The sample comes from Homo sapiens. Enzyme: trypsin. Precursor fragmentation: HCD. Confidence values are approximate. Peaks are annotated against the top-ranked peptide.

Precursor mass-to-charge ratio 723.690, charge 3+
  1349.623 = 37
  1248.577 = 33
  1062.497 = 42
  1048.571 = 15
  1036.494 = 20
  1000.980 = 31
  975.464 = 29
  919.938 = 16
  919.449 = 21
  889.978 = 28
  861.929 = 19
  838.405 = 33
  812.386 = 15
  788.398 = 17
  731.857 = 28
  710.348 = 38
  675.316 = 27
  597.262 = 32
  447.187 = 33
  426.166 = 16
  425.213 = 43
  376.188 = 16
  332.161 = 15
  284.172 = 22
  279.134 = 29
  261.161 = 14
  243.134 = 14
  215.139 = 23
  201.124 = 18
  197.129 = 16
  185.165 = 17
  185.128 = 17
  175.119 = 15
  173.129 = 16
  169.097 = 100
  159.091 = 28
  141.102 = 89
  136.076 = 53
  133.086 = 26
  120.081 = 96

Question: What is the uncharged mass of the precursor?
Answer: Applying (m/z − 1.00728) × 3 yields 2168.048 Da.

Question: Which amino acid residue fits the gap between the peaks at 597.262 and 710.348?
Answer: Gap: 113.086 | Match: leucine or isoleucine (L/I) | Residue mass: 113.084

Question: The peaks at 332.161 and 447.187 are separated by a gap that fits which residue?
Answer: Measured gap 115.026 versus residue mass 115.027: a match to aspartate (D).

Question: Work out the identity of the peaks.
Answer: y1 = 175.119; y3 = 425.213; y5 = 597.262; y6 = 710.348; y7 = 838.405; y8 = 975.464; y9 = 1062.497; y10 = 1248.577; y11 = 1349.623; y11(2+) = 675.316; y12(2+) = 731.857; y13(2+) = 788.398; y14(2+) = 861.929; y15(2+) = 919.449; y16(2+) = 1000.980; y17(2+) = 1036.494; b2 = 169.097; b3 = 332.161; b4 = 447.187; a2 = 141.102; int(LT-18) = 197.129; int(LT) = 215.139; int(FL) = 261.161; int(DFL) = 376.188; int(YDF) = 426.166; imm F = 120.081; imm Y = 136.076; imm W = 159.091

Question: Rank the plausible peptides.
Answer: PAYDFLLTWSHQIGDSYR (almost certain, 99%)

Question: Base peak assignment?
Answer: mz=169.097; ion=b2; description=the first 2 residues (PA), charge 1+

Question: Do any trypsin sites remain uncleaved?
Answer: Zero missed sites.